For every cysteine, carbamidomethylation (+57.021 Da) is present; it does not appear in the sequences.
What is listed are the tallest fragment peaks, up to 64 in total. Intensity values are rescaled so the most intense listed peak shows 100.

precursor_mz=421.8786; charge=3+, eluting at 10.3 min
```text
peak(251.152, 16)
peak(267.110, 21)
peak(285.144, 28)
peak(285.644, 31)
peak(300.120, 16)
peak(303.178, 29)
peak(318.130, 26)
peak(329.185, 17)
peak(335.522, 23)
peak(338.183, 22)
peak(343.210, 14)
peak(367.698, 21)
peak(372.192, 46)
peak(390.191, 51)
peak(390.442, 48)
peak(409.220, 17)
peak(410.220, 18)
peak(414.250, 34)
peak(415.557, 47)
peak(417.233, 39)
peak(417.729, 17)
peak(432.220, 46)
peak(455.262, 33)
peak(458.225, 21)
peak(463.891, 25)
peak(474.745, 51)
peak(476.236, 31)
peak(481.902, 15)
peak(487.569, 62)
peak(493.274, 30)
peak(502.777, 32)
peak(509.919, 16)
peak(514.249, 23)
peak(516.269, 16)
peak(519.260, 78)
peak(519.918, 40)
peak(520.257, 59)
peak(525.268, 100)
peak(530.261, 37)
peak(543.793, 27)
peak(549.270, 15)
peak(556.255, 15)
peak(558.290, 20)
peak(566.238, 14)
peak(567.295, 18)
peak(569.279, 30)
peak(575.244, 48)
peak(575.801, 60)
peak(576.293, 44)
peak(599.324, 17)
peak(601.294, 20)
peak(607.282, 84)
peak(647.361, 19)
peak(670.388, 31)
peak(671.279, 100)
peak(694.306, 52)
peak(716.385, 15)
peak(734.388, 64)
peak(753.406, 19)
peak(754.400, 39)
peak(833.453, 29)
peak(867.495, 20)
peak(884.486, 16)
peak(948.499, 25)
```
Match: AKQIESMEEAK, probability 0.90
Modifications: none | Molecular formula: C52H90N14O20S | Explained intensity: 10% | Bond coverage: 3 of 10 | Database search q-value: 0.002 | Organism: Myxococcus xanthus
Peaks accounted for: 329.185 -> b6^2, 458.225 -> y4-H2O, 476.236 -> y4, 607.282 -> y5, 694.306 -> y6

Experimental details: Sampled organism(s): Myxococcus xanthus DK 1622. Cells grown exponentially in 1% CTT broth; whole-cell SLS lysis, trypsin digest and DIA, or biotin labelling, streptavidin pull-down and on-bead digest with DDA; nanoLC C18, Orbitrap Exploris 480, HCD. Digestion protease: trypsin. Run on Orbitrap Exploris 480, fragmented with HCD.